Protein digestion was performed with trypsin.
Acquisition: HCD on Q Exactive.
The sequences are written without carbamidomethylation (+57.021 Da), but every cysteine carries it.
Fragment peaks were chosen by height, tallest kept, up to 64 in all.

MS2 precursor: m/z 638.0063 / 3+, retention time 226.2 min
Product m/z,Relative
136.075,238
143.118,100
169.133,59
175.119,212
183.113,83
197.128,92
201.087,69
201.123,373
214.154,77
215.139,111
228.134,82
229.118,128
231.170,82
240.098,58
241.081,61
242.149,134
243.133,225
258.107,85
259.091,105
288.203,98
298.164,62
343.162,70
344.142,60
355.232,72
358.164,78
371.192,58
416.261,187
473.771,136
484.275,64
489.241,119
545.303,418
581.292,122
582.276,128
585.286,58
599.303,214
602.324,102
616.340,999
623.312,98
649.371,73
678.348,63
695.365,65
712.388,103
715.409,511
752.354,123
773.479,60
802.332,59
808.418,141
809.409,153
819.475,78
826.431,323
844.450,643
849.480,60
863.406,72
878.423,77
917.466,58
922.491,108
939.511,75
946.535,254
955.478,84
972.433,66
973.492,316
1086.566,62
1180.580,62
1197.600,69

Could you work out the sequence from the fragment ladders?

The precursor at m/z 638.0063 with charge 3+ has a neutral mass of 1910.997 Da.

y ions: C-terminus first, starting mass water plus a proton (19.018):
y1 175.119: +156.101 = R
y2 288.203: +113.084 = L/I
y3 416.261: +128.058 = Q
y4 545.303: +129.042 = E
y5 616.340: +71.037 = A
y6 715.409: +99.069 = V
y7 844.450: +129.041 = E
y8 973.492: +129.042 = E
The last y ion falls 938.51 short of MH+, which corresponds to residues left unassigned

Reading from the N-terminal end, the b series starts at a proton (1.007):
b2 242.149: +241.142 = a gap that could be L/I + Q
b3 355.232: +113.083 = L/I
b4 484.275: +129.043 = E
b5 599.303: +115.028 = D
b6 712.388: +113.085 = L/I
b7 826.431: +114.043 = N
b8 939.511: +113.080 = L/I
b10 1197.600: +258.089 = perhaps E + E

The steps fix <gap 241.142>LEDLNLEEVAEQLR, where a mass stands for residues that they leave open. Mass does not tell L from I, so L stands for either.

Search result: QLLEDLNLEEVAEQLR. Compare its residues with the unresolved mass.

Gap 241.142 -> QL (241.143)
The peptide's calculated mass is 1910.995 Da.

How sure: firm, 99%
Explained peaks: 175.12 is y1; 288.20 is y2; 416.26 is y3; 545.30 is y4; 616.34 is y5; 715.41 is y6; 844.45 is y7; 973.49 is y8; 242.15 is b2; 355.23 is b3; 484.28 is b4; 599.30 is b5; 712.39 is b6; 826.43 is b7; 939.51 is b8; 1197.60 is b10; 955.48 is y8-H2O; 581.29 is b5-H2O; 582.28 is b5-NH3; 695.37 is b6-NH3; 808.42 is b7-H2O; 809.41 is b7-NH3; 922.49 is b8-NH3; 1180.58 is b10-NH3; 214.15 is a2; 201.09 is int(AE); 201.12 is int(DL-CO); 215.14 is int(LE-CO); 228.13 is int(LN); 229.12 is int(DL); 240.10 is int(EQ-H2O); 241.08 is int(EE-H2O); 243.13 is int(LE); 258.11 is int(EQ); 259.09 is int(EE); 343.16 is int(DLN); 371.19 is int(EQL)